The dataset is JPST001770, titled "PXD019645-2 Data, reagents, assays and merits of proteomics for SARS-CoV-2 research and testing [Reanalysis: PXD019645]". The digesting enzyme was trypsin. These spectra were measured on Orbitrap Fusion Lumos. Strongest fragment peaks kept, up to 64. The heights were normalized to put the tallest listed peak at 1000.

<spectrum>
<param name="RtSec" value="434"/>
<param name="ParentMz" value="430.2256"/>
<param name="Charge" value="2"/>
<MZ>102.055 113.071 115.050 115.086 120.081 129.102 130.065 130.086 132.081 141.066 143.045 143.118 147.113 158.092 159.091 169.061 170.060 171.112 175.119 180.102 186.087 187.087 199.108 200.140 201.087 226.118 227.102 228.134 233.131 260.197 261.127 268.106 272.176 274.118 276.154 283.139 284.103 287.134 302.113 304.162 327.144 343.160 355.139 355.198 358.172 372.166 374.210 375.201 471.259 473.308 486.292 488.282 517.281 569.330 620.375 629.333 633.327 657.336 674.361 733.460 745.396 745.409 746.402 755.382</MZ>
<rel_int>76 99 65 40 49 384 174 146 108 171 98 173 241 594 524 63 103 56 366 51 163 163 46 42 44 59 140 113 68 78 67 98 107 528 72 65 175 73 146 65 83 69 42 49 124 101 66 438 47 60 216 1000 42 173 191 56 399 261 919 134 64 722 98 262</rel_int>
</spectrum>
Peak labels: 175.119: y1+ +R | 304.162: y2+ +E | 375.201: y3+ +A | 488.282: y4+ +L | 674.361: y5+ +W | 745.396: y6+ +A | 186.087: b2+ +NA | 372.166: b3+ +W | 287.134: y2-NH3+ | 358.172: y3-NH3+ | 471.259: y4-NH3+ | 657.336: y5-NH3+ | 169.061: b2-NH3+ | 355.139: b3-NH3+ | 158.092: a2+ | 201.087: AE internal | 102.055: immonium E | 159.091: immonium W
Candidates, best first:
  NAWLAER, probability 99%
Calculated mass: 858.4348 Da | Intensity explained: 43% | Bond coverage: 6 of 6 | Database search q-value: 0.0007 | Measured neutral mass: 858.437 Da | Order not shown by the fragments: none